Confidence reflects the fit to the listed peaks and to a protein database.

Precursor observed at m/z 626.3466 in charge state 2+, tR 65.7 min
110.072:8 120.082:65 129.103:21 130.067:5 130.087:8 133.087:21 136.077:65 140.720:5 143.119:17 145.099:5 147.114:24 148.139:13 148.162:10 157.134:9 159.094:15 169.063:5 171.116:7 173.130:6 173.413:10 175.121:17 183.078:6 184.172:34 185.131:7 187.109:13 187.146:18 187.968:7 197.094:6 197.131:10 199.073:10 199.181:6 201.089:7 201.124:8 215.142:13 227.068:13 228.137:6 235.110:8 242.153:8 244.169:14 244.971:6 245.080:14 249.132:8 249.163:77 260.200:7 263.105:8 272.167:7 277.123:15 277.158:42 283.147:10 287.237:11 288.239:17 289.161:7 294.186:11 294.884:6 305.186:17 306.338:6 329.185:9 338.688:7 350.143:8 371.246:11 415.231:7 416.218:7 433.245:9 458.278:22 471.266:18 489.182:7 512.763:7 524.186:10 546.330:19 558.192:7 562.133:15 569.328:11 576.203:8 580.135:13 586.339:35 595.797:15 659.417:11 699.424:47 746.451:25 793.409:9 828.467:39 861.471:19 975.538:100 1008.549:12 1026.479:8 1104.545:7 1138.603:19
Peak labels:
y1	175.121
y3	371.246
y4	458.278
y5	586.339
y6	699.424
y7	828.467
y8	975.538
y9	1138.603
b2	277.158
a2	249.163
int. PV	197.131
int. IQ	242.153
int. FE	277.123
int. IQS	329.185
Imm-F	120.082
Imm-Y	136.077
ID: IYFEIQSPVR
Match confidence: 99%
Also possible: nothing close
Modifications: none
Explained intensity: 43%
Measured neutral mass: 1250.679 Da
Stretches of unproven order: P8-V9
Looks chimeric with: EDFDSLLQSAK [z=2] - y1 147.114, b2 245.080, y3 305.186, y4 433.245, y5 546.330, y6 659.417, y7 746.451, y9 1008.549

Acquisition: Enzyme: trypsin. Instrument = Orbitrap Fusion; fragmentation = HCD.